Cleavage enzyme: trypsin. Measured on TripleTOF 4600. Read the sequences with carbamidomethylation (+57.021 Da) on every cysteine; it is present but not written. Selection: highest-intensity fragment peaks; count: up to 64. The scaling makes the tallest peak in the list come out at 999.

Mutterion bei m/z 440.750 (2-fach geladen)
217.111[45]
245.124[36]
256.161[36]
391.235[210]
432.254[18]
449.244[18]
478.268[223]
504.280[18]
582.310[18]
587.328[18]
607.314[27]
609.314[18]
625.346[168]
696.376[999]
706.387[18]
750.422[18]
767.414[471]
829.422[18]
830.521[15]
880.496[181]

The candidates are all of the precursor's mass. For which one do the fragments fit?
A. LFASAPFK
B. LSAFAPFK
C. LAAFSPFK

It's C: LAAFSPFK.

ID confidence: 0.99
Assignments: y6 = 696.38 | y7 = 767.41 | y4 = 478.27 | y3 = 391.24 | parent = 880.50 | y5 = 625.35 | b3 = 256.16 | y5-H2O = 607.31 | b6 = 587.33